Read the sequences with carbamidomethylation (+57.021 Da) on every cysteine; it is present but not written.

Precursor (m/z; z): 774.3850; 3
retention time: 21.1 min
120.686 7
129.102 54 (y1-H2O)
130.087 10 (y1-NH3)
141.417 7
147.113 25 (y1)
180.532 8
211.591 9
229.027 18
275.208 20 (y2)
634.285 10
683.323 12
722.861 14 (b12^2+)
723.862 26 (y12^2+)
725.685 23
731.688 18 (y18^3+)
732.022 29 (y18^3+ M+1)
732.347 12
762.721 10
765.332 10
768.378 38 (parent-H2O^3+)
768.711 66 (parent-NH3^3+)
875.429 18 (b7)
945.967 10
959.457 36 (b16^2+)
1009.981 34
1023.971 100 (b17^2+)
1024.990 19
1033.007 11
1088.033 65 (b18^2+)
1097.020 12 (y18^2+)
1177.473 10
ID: KAQFERDLQGRDEQSEEKK, 90%
Modified residues: none | Chemical formula: C96H157N31O36 | Theoretical neutral mass: 2320.1408 Da | Mass error: -3.3 ppm | Intensity explained: 72% | Bonds covered: 6 of 18 | Protein match: Myosin-9 (MYH9, P35579) | Protein's organism: Homo sapiens | Measured neutral mass: 2320.133 Da

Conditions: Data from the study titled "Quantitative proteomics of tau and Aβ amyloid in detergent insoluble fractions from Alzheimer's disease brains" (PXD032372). Species of origin: Homo sapiens. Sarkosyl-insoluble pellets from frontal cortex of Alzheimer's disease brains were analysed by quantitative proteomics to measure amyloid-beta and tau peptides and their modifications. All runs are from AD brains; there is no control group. Experimental condition: material: frontal cortex; clinical group: Alzheimer's disease. The proteins were cleaved with Lys-N. MS2 spectra: HCD, acquired on Orbitrap Eclipse.